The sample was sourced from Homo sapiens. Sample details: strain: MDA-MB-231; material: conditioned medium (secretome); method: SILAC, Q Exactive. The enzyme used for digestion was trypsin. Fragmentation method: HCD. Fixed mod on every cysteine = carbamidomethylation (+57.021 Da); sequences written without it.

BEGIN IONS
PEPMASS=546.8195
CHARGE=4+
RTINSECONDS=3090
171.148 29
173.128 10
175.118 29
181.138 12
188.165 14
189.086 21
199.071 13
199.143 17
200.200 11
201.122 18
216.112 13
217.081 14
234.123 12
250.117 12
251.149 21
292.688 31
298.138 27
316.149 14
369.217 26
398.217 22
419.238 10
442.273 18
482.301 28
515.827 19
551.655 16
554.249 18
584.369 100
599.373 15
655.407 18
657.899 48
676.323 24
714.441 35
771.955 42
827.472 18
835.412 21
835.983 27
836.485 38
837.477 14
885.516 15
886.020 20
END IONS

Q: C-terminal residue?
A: Arginine, i.e. R.

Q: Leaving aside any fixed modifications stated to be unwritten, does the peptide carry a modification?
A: No modification to report.

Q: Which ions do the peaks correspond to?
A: y1 (175.118) | a2 (189.086) | b2-H2O (199.071) | b2 (217.081) | b3-H2O (298.138) | b3 (316.149) | y8 2+ (515.827) | y11 2+ (657.899) | y12 2+ (714.441) | y13 2+ (771.955) | y14-NH3 2+ (827.472) | y14 2+ (835.983) | y14 2+ isotope (836.485) | y15 2+ (885.516) | y15 2+ isotope (886.020)

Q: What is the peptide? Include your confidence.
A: DTVVVQDLGNIFTRLPLKR [very strong, 99%]